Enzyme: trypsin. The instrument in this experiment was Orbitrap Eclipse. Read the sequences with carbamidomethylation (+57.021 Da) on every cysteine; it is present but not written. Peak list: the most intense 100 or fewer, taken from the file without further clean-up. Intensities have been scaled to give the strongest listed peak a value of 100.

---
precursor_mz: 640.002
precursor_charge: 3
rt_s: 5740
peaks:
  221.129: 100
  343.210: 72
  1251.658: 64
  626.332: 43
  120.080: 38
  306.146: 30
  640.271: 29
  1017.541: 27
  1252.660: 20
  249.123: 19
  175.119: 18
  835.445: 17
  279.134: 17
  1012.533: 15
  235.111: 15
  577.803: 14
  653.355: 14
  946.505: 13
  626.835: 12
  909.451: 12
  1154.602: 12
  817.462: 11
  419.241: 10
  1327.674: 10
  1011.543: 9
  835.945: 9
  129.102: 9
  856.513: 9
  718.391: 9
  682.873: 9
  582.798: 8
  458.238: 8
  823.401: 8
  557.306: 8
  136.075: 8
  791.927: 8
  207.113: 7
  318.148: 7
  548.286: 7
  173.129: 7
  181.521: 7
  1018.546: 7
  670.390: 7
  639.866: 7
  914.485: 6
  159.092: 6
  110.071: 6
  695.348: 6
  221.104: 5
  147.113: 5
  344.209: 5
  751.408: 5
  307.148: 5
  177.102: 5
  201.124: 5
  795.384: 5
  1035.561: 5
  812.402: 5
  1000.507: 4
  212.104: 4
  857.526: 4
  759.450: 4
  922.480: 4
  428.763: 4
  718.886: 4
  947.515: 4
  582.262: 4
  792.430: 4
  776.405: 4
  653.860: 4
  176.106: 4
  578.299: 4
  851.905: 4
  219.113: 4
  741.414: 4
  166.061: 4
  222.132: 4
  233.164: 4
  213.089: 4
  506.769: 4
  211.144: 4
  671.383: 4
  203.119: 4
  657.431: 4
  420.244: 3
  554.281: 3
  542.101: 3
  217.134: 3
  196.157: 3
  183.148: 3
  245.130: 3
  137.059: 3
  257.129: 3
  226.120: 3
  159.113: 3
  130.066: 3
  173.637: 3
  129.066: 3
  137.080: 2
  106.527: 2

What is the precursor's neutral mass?
Using (m/z − 1.00728) × 3, the mass is 1916.984 Da.

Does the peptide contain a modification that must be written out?
No, none to report.

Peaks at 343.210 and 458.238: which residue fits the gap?
The residue mass of aspartate (D) is 115.027, which matches the gap of 115.028.

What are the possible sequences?
TFSFALPHAEFLVDPAR
Estimated confidence: high, 99%

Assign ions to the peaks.
imm. H (110.071) | imm. F (120.080) | y1+ (175.119) | int(LP-CO) (183.148) | int(FS-CO) (207.113) | int(LP) (211.144) | int(DP) (213.089) | int(FA) (219.113) | a2+ (221.129) | a2+ isotope (222.132) | int(FS) (235.111) | b2+ (249.123) | int(SFA) (306.146) | int(SFA) isotope (307.148) | b3-H2O+ (318.148) | y3+ (343.210) | int(ALPH) (419.241) | int(ALPH) isotope (420.244) | y4+ (458.238) | y5+ (557.306) | y10++ (577.803) | y11++ (626.332) | y11++ isotope (626.835) | y6+ (670.390) | y12++ (682.873) | y13++ (718.391) | y14++ (791.927) | y14++ isotope (792.430) | y7+ (817.462) | y15++ (835.445) | y15++ isotope (835.945) | y8+ (946.505) | y8+ isotope (947.515) | y9-NH3+ (1000.507) | y9+ (1017.541) | y9+ isotope (1018.546) | y10+ (1154.602) | y11+ (1251.658) | y11+ isotope (1252.660)

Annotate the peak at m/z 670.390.
m/z 670.390 is identified as y6+, representing the last 6 residues (LVDPAR), charge 1+.

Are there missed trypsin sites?
None were missed.

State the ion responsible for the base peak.
Peak at m/z 221.129, assigned a2+: the first 2 residues (TF), charge 1+, minus CO.